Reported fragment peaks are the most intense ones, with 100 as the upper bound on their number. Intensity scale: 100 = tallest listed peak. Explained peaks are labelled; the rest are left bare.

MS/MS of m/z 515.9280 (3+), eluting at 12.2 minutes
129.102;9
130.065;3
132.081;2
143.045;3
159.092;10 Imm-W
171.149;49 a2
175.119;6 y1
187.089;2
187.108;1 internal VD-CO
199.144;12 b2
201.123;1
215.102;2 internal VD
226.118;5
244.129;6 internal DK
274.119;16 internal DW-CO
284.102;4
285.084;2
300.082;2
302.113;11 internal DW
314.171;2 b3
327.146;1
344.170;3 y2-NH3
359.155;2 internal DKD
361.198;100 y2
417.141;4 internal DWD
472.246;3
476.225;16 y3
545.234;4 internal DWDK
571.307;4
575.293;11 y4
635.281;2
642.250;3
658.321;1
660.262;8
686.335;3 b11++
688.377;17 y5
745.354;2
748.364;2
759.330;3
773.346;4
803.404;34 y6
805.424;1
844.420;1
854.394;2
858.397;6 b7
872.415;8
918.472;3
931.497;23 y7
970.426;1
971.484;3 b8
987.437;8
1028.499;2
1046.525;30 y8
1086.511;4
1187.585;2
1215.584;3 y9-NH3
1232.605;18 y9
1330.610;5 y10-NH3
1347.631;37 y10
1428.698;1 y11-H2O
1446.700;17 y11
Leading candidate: VVDWDKDLVDWR (99%)
Formula: C71H104N18O21 | Calculated mass: 1544.7623 Da | Precursor mass error: -0.1 ppm | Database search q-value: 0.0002 | Precursor neutral mass: 1544.762 Da | Residues whose order the peaks leave open: none

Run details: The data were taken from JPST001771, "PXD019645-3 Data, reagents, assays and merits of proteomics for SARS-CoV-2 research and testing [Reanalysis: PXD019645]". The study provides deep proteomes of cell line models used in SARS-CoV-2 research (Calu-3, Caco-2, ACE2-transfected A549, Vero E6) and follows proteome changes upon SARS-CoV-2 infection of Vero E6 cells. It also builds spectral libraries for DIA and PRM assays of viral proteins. Cell lysates digested, peptides fractionated into many fractions (possibly stable isotope labelled), analysed by LC-MS/MS on an Orbitrap Fusion Lumos; reanalysed with MaxQuant. The sample: material: cells. Digestion enzyme: trypsin. Acquisition instrument: Orbitrap Fusion Lumos.